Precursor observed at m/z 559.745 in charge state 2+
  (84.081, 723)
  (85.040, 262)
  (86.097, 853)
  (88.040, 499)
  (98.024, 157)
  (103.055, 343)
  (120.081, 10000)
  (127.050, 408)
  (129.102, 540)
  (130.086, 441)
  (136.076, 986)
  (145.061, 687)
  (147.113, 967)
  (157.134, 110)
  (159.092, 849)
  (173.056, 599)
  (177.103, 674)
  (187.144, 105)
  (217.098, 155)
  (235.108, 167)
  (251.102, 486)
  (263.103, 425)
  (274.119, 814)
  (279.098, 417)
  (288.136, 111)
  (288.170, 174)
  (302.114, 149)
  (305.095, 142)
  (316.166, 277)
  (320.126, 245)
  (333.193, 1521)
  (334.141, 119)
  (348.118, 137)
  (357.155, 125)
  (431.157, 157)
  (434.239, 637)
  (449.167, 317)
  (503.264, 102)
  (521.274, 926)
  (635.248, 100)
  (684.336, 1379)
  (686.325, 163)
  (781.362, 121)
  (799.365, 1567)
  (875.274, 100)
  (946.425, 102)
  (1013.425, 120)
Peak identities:
84.081 imm(K-NH3)
88.040 a1
120.081 imm(F)
129.102 y1-H2O
130.086 y1-NH3
136.076 imm(Y)
145.061 a2
147.113 y1
159.092 imm(W)
173.056 b2
235.108 int FD-CO
251.102 int YS
263.103 int FD
279.098 int DY
288.136 int TW
302.114 b3-H2O
316.166 y2-NH3
320.126 b3
333.193 y2
434.239 y3
503.264 y4-H2O
521.274 y4
684.336 y5
799.365 y6
946.425 y7
Putative peptide: DGFDYSTWK
Assignment confidence: almost certain, 99%
Cleavages seen: 7 of 8
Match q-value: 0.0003
Protein match: Large ribosomal subunit protein uL23m (SMACR_00893, A0A8S8ZQH1)
Species: Sordaria macrospora
Stretches of unproven order: D1-G2

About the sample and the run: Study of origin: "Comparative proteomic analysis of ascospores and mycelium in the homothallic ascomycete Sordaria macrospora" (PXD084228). Biological source: Sordaria macrospora. Conditions of this sample: genotype: wild type; medium: SWG medium. Proteins were cut into peptides with trypsin. Fragmentation was carried out by HCD, with Q Exactive HF as the instrument.